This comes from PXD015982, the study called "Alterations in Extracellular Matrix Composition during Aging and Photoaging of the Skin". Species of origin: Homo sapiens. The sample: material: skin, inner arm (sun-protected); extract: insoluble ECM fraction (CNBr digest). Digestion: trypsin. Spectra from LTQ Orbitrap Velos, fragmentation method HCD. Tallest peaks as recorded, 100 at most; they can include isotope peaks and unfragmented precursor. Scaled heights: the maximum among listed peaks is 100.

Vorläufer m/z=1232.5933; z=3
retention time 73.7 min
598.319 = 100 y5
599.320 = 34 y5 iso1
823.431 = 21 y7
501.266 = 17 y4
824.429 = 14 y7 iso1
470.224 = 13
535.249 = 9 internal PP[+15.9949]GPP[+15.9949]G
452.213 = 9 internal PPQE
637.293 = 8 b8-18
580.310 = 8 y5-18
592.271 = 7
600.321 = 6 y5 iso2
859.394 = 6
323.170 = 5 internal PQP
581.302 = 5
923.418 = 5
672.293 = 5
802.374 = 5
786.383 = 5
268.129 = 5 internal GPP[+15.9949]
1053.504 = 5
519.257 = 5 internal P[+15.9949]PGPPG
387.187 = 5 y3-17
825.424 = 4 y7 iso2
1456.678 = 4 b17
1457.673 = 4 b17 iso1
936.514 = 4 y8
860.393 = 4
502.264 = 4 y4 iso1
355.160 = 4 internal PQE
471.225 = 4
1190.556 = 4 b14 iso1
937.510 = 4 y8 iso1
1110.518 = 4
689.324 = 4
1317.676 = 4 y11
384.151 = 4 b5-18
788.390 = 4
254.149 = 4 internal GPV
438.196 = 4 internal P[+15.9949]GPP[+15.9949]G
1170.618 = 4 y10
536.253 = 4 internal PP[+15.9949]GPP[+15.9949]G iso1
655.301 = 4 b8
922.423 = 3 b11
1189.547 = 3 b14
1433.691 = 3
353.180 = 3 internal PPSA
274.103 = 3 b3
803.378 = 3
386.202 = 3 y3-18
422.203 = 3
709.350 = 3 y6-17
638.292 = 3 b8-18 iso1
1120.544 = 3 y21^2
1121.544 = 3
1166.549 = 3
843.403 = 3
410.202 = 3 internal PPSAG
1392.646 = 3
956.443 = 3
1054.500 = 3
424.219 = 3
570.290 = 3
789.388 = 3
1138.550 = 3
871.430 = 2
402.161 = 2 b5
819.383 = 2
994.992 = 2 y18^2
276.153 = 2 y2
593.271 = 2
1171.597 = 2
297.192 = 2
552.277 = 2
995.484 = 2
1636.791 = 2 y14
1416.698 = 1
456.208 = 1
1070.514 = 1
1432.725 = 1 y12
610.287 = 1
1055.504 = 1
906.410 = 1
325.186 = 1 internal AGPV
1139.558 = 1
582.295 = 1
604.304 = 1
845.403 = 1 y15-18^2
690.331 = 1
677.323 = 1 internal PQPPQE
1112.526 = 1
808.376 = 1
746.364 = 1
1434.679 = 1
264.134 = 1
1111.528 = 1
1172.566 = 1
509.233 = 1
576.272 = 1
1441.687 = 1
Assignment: TGDAGPVGPP[+15.9949]GPP[+15.9949]GP[+15.9949]PGPPGPPSAGFDFSFLPQPPQEK, speculative; or TGDAGPVGPP[+15.9949]GP[+15.9949]PGPP[+15.9949]GPPGPPSAGFDFSFLPQPPQEK, speculative